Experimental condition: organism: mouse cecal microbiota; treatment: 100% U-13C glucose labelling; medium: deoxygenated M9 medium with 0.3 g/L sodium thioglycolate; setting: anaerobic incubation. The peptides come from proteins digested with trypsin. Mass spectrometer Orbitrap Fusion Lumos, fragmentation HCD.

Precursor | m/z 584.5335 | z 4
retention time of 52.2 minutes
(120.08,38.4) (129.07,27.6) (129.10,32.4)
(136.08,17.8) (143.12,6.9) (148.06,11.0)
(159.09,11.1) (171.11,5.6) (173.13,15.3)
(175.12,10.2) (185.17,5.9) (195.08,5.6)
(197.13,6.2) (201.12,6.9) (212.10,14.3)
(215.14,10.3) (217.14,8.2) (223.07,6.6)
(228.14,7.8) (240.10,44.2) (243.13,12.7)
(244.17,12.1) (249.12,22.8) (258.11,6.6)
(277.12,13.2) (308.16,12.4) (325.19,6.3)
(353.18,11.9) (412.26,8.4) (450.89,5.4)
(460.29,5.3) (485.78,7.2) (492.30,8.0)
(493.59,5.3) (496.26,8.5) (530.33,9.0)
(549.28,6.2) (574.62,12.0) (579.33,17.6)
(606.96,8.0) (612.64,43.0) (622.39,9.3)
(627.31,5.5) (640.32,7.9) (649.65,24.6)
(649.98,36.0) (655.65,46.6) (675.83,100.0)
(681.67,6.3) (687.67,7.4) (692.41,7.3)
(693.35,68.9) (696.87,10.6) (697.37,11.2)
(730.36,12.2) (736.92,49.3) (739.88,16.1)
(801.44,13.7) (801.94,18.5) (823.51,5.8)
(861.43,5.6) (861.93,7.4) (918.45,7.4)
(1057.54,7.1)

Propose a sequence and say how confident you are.
EQLENGWKPFDRDMETLAR
Estimated confidence: 0.99

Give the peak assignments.
imm F 120.08
imm W 159.09
y1 175.12
int. TL-18 197.13
int. TL 215.14
b2-18 240.10
int. LE 243.13
b2 258.11
b3-18 353.18
y11(3+) 450.89
y4 460.29
y12(3+) 493.59
y8(2+) 496.26
y14(3+) 574.62
y15(3+) 612.64
y10(2+) 627.31
y16(3+) 655.65
y11(2+) 675.83
y17(3+) 693.35
y12(2+) 739.88
y14(2+) 861.43
y14(2+) iso1 861.93
y15(2+) 918.45
Probable co-eluting peptide: FESLRPTPELSFAVR/3 at m/z 583.65, with b2 277.12, y4 492.30, y5 579.33, y6 692.41, b9 1057.54